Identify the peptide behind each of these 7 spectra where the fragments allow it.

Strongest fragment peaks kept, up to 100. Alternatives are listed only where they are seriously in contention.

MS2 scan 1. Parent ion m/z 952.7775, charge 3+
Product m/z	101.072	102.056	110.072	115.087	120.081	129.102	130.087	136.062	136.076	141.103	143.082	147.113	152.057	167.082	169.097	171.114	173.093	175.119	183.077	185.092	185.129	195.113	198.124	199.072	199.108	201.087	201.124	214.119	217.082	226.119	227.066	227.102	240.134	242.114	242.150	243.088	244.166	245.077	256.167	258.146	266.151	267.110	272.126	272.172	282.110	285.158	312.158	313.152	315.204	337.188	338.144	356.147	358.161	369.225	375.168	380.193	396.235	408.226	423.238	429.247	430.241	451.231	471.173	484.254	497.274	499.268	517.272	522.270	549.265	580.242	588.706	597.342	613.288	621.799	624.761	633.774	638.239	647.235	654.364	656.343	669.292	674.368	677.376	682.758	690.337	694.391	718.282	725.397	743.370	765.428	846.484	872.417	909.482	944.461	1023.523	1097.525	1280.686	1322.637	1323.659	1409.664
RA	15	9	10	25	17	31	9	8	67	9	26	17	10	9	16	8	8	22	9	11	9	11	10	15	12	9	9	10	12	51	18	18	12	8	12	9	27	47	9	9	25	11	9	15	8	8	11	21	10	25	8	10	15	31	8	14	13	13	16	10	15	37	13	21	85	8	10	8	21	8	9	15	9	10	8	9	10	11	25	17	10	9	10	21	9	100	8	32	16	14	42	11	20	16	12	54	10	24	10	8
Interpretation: ATS[Phospho]AVS[Phospho]GTSGNTVAAAIAAANGSAPPANAPK with an M+1 precursor - 0.10; alternatively ATSAVSGTS[Phospho]GNT[Phospho]VAAAIAAANGSAPPANAPK with an M+1 precursor - 0.10; alternatively ATSAVS[Phospho]GTS[Phospho]GNTVAAAIAAANGSAPPANAPK with an M+1 precursor - 0.10; alternatively ATSAVSGT[Phospho]SGNT[Phospho]VAAAIAAANGSAPPANAPK with an M+1 precursor - 0.10
The doubt is over which residue is modified.
Identified fragments (best match):
129.102  y_1-H2O+
130.087  y_1-NH3+
147.113  y_1+
173.093  b_2+
242.114  b_3-H3PO4+
244.166  y_2+
313.152  b_4-H3PO4+
315.204  y_3+
429.247  y_4+
597.342  y_6+
694.391  y_7+
765.428  y_8+
909.482  y_10+
1023.523  y_11+

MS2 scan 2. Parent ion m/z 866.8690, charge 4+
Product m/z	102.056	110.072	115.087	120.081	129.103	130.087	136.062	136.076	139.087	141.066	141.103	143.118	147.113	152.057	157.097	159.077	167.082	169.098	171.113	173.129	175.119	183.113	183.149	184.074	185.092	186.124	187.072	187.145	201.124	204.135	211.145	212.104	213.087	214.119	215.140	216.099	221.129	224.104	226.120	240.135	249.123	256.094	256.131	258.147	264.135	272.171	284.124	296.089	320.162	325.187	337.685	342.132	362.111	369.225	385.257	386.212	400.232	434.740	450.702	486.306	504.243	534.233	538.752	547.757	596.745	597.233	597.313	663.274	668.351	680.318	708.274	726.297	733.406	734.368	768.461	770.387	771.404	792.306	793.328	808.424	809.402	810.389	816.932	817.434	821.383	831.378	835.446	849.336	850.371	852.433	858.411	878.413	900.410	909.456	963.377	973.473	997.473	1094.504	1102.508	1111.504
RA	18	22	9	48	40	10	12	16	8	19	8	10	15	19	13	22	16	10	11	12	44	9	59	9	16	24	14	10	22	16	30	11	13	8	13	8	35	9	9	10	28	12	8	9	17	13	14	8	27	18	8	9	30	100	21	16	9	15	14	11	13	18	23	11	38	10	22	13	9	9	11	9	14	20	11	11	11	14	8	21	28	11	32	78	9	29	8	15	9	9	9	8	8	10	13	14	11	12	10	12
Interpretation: TFALSDGFVGTDPSPSSC[Carbamidomethyl]SSSALPPS[Phospho]PPST[Phospho]PPR with an M+1 precursor - 0.60; alternatively TFALSDGFVGTDPSPSSC[Carbamidomethyl]SSSALPPS[Phospho]PPS[Phospho]TPPR with an M+1 precursor - 0.30
The doubt is over which residue is modified.
Protein's organism: Neurospora crassa
Identified fragments (best match):
120.081  imm F
175.119  y_1+
221.129  a_2+
240.135  internal-VGT-H2O
249.123  b_2+
258.147  internal-VGT
272.171  y_2+
320.162  b_3+
362.111  internal-PPS[Phospho]
369.225  y_3+
450.702  y_8-H3PO4++
547.757  y_10-H3PO4++
596.745  y_10++
733.406  y_7-H3PO4+
821.383  b_8-H2O+
831.378  y_7+
1094.504  y_10-H3PO4+

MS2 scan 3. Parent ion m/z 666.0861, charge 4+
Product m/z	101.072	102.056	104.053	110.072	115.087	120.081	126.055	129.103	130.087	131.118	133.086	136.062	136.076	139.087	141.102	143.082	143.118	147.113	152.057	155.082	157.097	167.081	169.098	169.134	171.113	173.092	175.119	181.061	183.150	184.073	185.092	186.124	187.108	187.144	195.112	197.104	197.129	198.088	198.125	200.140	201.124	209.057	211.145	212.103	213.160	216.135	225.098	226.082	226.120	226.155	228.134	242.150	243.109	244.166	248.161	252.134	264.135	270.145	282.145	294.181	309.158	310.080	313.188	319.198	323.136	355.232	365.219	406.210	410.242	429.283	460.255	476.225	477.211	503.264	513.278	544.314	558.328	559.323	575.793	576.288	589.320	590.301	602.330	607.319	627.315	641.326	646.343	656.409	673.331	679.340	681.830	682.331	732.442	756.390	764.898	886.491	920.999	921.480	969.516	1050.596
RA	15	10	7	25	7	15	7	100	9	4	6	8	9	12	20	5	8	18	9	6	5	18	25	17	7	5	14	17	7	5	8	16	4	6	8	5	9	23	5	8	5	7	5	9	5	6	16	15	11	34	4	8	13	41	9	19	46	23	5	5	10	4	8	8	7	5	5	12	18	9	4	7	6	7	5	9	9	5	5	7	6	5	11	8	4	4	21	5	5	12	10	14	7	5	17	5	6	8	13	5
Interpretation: QNPATLPPSKPAS[Phospho]PPRAEVEGHATK with an M+1 precursor - 0.85
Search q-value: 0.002 | Protein's organism: Neurospora crassa
Identified fragments:
101.072  a_1+
102.056  imm E
110.072  imm H
129.103  y_1-H2O+
130.087  y_1-NH3+
147.113  y_1+
225.098  b_2-H2O+
226.082  b_2-NH3+
243.109  b_2+
248.161  y_2+
319.198  y_3+
323.136  b_3-NH3+
513.278  y_5+
607.319  b_6-H2O+
646.343  y_12++
679.340  y_19+++
764.898  y_15-H3PO4++
969.516  y_19-H3PO4++

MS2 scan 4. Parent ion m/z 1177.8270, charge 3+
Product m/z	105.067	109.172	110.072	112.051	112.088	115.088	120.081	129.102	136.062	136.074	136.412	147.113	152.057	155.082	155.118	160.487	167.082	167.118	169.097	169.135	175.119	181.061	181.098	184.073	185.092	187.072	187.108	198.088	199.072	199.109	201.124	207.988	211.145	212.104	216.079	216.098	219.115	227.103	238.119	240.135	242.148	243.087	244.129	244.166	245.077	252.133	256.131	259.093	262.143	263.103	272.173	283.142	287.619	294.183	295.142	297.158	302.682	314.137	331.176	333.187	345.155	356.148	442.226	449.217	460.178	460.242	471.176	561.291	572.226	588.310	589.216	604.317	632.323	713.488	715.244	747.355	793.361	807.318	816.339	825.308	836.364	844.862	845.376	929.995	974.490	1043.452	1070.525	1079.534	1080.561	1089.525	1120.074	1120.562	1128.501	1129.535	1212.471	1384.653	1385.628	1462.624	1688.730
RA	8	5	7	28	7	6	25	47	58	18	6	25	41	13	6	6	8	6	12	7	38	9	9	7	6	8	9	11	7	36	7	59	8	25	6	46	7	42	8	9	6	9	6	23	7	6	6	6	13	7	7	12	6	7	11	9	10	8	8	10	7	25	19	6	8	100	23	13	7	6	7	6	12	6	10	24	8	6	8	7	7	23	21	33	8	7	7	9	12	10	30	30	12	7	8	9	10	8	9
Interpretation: SQFDEPIRES[Phospho]SEEDIPEEDEDNLDATPTDK with an M+1 precursor - 0.45; alternatively SQFDEPIRESS[Phospho]EEDIPEEDEDNLDATPTDK with an M+1 precursor - 0.45
The doubt is over which residue is modified.
Protein's organism: Neurospora crassa
Identified fragments (best match):
112.088  imm R-NH3
120.081  imm F
129.102  y_1-H2O+
147.113  y_1+
198.088  b_2-H2O+
199.072  b_2-NH3+
216.098  b_2+
244.129  y_2-H2O+
262.143  y_2+
314.137  internal-PTD
345.155  b_3-H2O+
356.148  internal-PEE
442.226  y_4-H2O+
460.178  b_4-H2O+
460.242  y_4+
471.176  internal-PEED
561.291  y_5+
589.216  b_5-H2O+
632.323  y_6+
715.244  internal-PEEDED
747.355  y_7+
816.339  b_14-H3PO4++
844.862  y_15++
974.490  y_9+
1089.525  y_10+
1212.471  b_20-H2O++
1462.624  y_13+
1688.730  y_15+

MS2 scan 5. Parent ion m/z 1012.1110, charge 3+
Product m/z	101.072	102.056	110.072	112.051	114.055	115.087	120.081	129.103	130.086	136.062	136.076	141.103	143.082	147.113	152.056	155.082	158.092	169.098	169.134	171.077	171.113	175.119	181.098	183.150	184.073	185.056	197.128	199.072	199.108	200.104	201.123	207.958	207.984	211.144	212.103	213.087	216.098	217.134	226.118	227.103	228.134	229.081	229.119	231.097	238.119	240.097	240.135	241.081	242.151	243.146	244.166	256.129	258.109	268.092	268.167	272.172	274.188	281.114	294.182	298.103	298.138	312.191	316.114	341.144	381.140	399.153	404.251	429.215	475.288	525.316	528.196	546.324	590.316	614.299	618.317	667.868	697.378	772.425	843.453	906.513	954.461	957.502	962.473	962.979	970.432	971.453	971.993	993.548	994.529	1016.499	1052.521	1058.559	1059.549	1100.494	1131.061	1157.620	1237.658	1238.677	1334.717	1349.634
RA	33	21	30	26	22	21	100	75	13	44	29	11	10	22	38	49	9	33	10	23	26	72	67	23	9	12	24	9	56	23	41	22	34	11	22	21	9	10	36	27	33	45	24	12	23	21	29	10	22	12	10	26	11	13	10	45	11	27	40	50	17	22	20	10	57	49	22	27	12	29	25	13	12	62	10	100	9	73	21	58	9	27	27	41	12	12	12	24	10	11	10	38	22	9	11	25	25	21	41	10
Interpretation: DDDS[Phospho]DSM[Oxidation]TSSSVELPTIVTNAPEAASGLK with an M+1 precursor - 0.30; alternatively DDDSDS[Phospho]M[Oxidation]TSSSVELPTIVTNAPEAASGLK with an M+1 precursor - 0.20; alternatively DDDSDSM[Oxidation]TSSSVELPT[Phospho]IVTNAPEAASGLK with an M+1 precursor - 0.10; alternatively DDDSDSM[Oxidation]T[Phospho]SSSVELPTIVTNAPEAASGLK with an M+1 precursor - 0.10
The doubt is over which residue is modified.
Identified fragments (best match):
102.056  imm E
129.103  y_1-H2O+
130.086  y_1-NH3+
147.113  y_1+
404.251  y_4+
475.288  y_5+
546.324  y_6+
772.425  y_8+
843.453  y_9+
957.502  y_10+
1058.559  y_11+
1157.620  y_12+

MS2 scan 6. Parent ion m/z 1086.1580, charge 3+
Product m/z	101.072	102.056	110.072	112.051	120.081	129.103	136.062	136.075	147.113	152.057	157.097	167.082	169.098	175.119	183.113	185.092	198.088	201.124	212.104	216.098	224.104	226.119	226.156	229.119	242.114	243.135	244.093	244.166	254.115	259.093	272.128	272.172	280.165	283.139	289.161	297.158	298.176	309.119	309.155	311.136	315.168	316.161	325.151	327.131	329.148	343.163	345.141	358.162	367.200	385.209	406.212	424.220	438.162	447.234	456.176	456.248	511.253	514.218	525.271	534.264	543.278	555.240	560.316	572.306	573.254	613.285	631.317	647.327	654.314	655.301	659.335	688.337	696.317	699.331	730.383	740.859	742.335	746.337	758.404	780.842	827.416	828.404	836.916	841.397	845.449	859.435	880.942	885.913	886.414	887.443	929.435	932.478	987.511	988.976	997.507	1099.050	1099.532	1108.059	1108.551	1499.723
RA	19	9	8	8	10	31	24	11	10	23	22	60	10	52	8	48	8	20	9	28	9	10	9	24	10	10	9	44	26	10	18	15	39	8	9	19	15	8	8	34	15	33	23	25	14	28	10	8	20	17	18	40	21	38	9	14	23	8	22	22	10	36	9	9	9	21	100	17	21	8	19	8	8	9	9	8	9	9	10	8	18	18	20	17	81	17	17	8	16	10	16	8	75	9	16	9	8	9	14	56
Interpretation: GSPSLSTSQPSSAISPLS[Phospho]PS[Phospho]GHTSPSTLSANR with an M+1 precursor - 0.50; alternatively GSPSLSTSQPSSAISPLS[Phospho]PSGHT[Phospho]SPSTLSANR with an M+1 precursor - 0.20; alternatively GSPSLSTSQPSSAISPLS[Phospho]PSGHTS[Phospho]PSTLSANR with an M+1 precursor - 0.10
The doubt is over which residue is modified.
Identified fragments (best match):
101.072  imm Q
110.072  imm H
175.119  y_1+
224.104  b_3-H2O+
242.114  b_3+
280.165  internal-PSL-H2O
289.161  y_2+
298.176  internal-PSL
311.136  b_4-H2O+
329.148  b_4+
343.163  internal-PSSA
385.209  internal-SPSL
424.220  b_5-H2O+
447.234  y_4+
456.248  internal-PSSAI
511.253  b_6-H2O+
543.278  y_5-NH3+
560.316  y_5+
699.331  b_8-H2O+
730.383  y_7-H2O+
746.337  y_14++
780.842  y_15-H3PO4++
845.449  y_8+
885.913  y_17-H3PO4++
886.414  y_17-H3PO4++ M+1
929.435  y_18-H3PO4++
932.478  y_9+

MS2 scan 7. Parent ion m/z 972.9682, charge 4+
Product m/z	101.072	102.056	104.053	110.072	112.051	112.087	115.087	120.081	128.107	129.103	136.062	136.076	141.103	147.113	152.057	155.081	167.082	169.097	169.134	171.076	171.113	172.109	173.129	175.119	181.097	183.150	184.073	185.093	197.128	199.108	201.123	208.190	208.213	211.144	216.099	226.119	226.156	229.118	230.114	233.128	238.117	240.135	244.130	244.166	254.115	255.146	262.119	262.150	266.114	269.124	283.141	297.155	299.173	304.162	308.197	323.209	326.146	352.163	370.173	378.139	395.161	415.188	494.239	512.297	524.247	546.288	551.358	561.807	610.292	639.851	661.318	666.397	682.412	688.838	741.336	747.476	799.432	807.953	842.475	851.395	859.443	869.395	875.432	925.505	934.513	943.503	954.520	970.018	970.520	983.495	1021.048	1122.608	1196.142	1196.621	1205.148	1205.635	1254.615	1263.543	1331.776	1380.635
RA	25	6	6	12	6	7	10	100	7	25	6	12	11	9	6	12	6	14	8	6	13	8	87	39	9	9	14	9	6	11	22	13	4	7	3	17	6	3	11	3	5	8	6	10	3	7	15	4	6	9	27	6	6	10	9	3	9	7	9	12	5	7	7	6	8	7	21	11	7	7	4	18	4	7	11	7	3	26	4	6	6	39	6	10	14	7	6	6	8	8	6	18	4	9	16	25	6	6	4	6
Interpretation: GLSHGSAMQPGNGSVPGQSTAPSS[Phospho]PADSISLQRPIYVR with an M+2 precursor - 0.50; alternatively GLSHGSAMQPGNGSVPGQ[Deamidated]STAPSS[Phospho]PADSISLQRPIYVR with an M+1 precursor - 0.30
The 1 Da shift has two readings: isotope or deamidation.
Protein's organism: Neurospora crassa
Identified fragments (best match):
101.072  imm Q
104.053  imm M
110.072  imm H
112.087  imm R-NH3
136.076  imm Y
171.113  b_2+
175.119  y_1+
216.099  internal-GSA
226.119  internal-GSV-H2O
240.135  b_3-H2O+
244.130  internal-GSV
269.124  internal-PGN
283.141  internal-QPG
326.146  internal-PGNG
370.173  internal-PGQS
610.292  b_7+
666.397  y_11++
741.336  b_8+
799.432  y_14-NH3++
807.953  y_14++
869.395  b_9+
934.513  y_17-H3PO4++
970.018  y_18-H3PO4++
970.520  y_18-H3PO4++ M+1
983.495  y_17++
1331.776  y_11+
1380.635  b_15+

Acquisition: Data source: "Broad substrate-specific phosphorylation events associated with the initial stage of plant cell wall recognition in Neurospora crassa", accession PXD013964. Sample species: Neurospora crassa. Peptides were produced with trypsin as the protease. Source instrument: Q Exactive.